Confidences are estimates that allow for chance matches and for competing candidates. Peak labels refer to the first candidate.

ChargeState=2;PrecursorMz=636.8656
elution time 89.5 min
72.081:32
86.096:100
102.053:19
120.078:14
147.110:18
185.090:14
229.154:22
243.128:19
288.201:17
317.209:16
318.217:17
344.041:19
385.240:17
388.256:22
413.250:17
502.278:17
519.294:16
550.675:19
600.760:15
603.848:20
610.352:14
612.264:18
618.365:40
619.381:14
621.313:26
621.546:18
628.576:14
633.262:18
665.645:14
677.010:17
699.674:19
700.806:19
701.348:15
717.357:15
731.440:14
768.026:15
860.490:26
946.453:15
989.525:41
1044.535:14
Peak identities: y4 = 388.256, y5 = 519.294, y6 = 618.365, y7 = 731.440, y8 = 860.490, y9 = 989.525, y5-NH3 = 502.278, Imm-V = 72.081, Imm-L/I = 86.096, Imm-E = 102.053
Candidate: LGLEELVMAGLK (prob. 0.99)
Modified residues: none
Elemental formula: C57H101N13O17S
Calculated monoisotopic mass: 1271.7159 Da
Precursor error: +0.6 ppm
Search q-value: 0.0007
From protein: Homoserine kinase (L484_013723, W9QLK0)
Order not shown by the fragments: L1-L3, A9-K12

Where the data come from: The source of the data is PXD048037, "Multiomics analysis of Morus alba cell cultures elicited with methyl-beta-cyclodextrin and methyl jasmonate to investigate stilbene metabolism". The sample derives from Morus alba. Sample conditions: material: suspension culture cells; extract: total protein, phenol extraction, tryptic digest; time: 24 h. Digest: trypsin. The measurements used 6550 iFunnel Q-TOF LC/MS as the mass spectrometer and CID for fragmentation.